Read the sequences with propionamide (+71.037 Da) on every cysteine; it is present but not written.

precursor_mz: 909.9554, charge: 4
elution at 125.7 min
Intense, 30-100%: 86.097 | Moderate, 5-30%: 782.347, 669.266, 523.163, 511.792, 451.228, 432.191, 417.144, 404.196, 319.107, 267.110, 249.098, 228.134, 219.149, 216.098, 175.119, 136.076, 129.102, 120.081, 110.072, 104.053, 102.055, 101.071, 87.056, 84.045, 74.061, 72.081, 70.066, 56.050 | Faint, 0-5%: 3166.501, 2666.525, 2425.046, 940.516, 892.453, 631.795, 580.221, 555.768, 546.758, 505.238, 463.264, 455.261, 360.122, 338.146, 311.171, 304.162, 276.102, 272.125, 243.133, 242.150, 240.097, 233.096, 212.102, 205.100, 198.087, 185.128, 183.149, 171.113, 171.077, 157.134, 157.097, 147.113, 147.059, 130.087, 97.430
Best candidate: EHAMEALLNTSTMEQATEYLLTHPPPIMGGVVR
Match probability: 90%
PTMs: none | Molecular formula: C158H254N42O50S3 | Precursor mass error: +3.8 ppm | Intensity explained: 67% | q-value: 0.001 | Protein's organism: Homo sapiens | Neutral mass: 3635.792 Da | Residues the ladder does not order: E1-H2, M4-A6, L8-N9, S11-A16, T17-H23, P25-V32
Annotated peaks: 86.097 L/I immonium | 72.081 V immonium | 104.053 M immonium | 70.066 P immonium | 74.061 T immonium | 101.071 Q immonium | 782.347 b7 | 267.110 b2 | 175.119 y1 | 110.072 H immonium | 216.098 internal NT | 511.792 y10(2+) | 228.134 internal LN | 669.266 b6 | 87.056 N immonium | 102.055 a1 | 84.045 E-H2O immonium | 136.076 Y immonium | 129.102 internal GV-CO | 249.098 b2-H2O | 338.146 b3 | 198.087 internal NT-H2O | 157.097 internal GV | 555.768 b10(2+) | 463.264 y9(2+) | 505.238 b9(2+) | 940.516 y17(2+) | 546.758 b10-H2O(2+) | 205.100 internal TM-CO | 157.134 internal AL-CO | 580.221 b5-H2O | 233.096 internal TM | 185.128 internal AL

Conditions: The biological material was derived from Homo sapiens. Recorded for this sample: strain: SH-SY5Y; material: cell lysate tryptic digest (pooled, untreated cells); treatment: none (unconverted control digest); dose: none. The protein sample was treated with trypsin for digestion. Which instrument? Q Exactive.